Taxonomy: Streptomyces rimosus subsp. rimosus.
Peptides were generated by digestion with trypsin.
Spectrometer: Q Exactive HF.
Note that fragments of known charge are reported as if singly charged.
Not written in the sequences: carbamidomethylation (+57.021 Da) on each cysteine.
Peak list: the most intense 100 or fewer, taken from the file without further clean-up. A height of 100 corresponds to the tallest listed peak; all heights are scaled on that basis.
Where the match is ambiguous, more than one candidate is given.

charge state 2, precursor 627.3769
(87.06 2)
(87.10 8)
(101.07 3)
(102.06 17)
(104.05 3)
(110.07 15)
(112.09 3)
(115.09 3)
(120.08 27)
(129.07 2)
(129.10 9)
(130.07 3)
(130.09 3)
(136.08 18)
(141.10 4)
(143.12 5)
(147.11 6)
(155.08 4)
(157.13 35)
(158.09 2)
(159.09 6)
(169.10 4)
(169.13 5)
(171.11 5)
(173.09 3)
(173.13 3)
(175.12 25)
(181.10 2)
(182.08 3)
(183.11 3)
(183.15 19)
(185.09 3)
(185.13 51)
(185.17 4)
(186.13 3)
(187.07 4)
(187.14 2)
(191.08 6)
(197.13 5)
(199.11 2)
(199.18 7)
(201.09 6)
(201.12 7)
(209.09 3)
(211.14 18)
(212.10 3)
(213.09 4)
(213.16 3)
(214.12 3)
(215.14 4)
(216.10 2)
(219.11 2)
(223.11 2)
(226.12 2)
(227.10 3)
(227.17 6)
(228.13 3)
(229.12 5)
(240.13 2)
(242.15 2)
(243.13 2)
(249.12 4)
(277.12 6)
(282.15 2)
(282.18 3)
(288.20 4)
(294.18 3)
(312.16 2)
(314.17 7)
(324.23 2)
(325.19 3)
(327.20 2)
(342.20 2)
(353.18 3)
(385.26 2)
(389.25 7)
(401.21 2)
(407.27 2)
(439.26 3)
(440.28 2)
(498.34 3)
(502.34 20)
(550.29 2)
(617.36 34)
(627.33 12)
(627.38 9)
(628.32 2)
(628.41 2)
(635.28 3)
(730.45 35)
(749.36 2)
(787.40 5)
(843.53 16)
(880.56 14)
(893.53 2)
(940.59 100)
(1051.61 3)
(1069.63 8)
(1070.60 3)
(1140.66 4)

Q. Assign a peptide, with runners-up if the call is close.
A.
  LAEPLLDITIR	almost certain, 99%

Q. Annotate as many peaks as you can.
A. imm E (102.06), imm R-17 (112.09), a2 (157.13), y1-17 (158.09), internal-AE-28 (173.09), y1 (175.12), internal-PL-28 (183.15), b2 (185.13), b2 isotope (186.13), internal-IT-28 (187.14), internal-IT-18 (197.13), internal-EP-28 (199.11), internal-LL-28 (199.18), internal-AE (201.09), internal-LD-28 (201.12), internal-EP-18 (209.09), internal-PL (211.14), internal-IT (215.14), internal-EP (227.10), internal-LL (227.17), internal-LD (229.12), y2 (288.20), b3 (314.17), internal-PLL (324.23), internal-LLD (342.20), y3 (389.25), internal-PLLD (439.26), y4 (502.34), y5 (617.36), precursor^2 (627.38), y6 (730.45), y7 (843.53), y8 (940.59), y9-18 (1051.61), y9 (1069.63), y10 (1140.66)